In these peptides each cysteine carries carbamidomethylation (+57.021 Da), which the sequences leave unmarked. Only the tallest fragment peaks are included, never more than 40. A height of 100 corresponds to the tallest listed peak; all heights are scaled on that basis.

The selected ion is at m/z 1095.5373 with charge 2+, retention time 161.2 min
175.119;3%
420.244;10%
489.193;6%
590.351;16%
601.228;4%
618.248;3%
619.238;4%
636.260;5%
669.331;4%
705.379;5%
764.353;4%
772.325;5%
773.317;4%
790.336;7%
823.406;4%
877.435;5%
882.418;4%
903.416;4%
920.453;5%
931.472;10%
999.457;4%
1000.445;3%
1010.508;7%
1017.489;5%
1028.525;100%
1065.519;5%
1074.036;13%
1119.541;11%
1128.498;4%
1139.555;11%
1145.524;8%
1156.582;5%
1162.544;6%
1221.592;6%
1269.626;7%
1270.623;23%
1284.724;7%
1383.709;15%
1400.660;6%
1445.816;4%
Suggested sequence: TGSNEFK[+43.0058]LNQPPEDGISSVK (likely, 65%); alternatively [+43.0058]-TGSNEFKLNQPPEDGISSVK (unlikely, 35%)
These differ only in where the modification sits.
Species: Homo sapiens; Measured neutral mass: 2189.060 Da
Matched peaks for the leading candidate:
- 420.24: y4
- 489.19: b5
- 590.35: y6
- 618.25: b6-H2O
- 619.24: b6-NH3
- 636.26: b6
- 705.38: y7
- 790.34: b7-NH3
- 903.42: b8-NH3
- 920.45: b8
- 931.47: y9
- 1010.51: y10-H2O
- 1028.53: y10
- 1139.56: y11-NH3
- 1145.52: b10-NH3
- 1156.58: y11
- 1162.54: b10
- 1270.62: y12
- 1383.71: y13

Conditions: This sample is of Homo sapiens origin. Experimental condition: strain: LoVo. Protein cleavage by trypsin. Fragmentation = HCD.